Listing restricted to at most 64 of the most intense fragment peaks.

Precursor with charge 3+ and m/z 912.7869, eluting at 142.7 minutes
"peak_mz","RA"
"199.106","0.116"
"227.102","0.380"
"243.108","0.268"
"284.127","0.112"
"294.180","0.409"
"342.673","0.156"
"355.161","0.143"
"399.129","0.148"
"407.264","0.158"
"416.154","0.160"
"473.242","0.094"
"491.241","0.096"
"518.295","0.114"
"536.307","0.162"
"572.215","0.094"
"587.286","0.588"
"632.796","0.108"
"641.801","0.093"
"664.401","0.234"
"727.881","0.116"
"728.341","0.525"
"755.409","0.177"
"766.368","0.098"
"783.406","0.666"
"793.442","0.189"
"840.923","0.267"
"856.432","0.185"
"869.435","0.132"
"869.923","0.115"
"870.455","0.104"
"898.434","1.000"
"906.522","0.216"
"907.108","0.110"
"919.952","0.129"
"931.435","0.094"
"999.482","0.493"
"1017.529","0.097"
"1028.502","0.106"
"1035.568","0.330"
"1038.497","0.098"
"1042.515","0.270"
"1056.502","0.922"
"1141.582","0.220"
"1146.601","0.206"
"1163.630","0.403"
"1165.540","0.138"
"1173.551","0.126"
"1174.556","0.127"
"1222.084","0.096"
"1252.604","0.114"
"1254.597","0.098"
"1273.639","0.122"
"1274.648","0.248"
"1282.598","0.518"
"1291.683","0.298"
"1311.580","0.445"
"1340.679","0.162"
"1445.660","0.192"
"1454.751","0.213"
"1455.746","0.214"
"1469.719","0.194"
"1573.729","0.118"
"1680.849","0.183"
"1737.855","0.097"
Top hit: RQTSGGPVDTGPEYQQELEKELFK
How sure: 99%
Monoisotopic mass: 2735.3402 Da
Precursor error: -0.5 ppm
Share of listed intensity explained: 73%
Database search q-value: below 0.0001
Measured neutral mass: 2735.339 Da
Assignments: 898.43 = b9, 1056.50 = b11, 783.41 = b8, 587.29 = b6, 1282.60 = b13, 999.48 = b10, 294.18 = y2, 1163.63 = y9, 227.10 = int(PE), 1035.57 = y8, 1291.68 = y10, 840.92 = y13 2+, 1274.65 = y10-NH3, 664.40 = y5, 906.52 = y7, 1455.75 = y11 iso1, 1454.75 = y11, 1146.60 = y9-NH3, 1445.66 = b14, 793.44 = y6, 1680.85 = y13, 755.41 = a8, 536.31 = y4, 407.26 = y3, 342.67 = b7 2+, 1165.54 = b21 2+, 869.44 = y14 2+, 919.95 = y15 2+, 1573.73 = b15, 727.88 = y11 2+, 199.11 = int(PE-CO), 518.30 = y4-H2O, 907.11 = precursor-NH3 3+, 632.80 = b13-H2O 2+, 1028.50 = a11, 1038.50 = b11-H2O, 1254.60 = a13, 1737.86 = y14, 1222.08 = b22 2+, 491.24 = b10-H2O 2+, 473.24 = b4, 641.80 = b13 2+

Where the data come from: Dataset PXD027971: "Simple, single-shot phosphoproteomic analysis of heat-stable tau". The study's record names Macaca mulatta and Rattus norvegicus. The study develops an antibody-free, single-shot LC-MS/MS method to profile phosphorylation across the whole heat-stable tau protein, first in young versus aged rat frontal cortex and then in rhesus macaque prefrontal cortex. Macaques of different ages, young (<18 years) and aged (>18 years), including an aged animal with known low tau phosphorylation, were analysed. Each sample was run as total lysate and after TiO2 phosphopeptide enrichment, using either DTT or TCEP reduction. The sample: material: dorsolateral prefrontal cortex; time: 25.3 years of age; age group: aged; extract: heat-stable fraction, total lysate (unenriched). Proteolysis was carried out with trypsin. Acquisition was done on Q Exactive.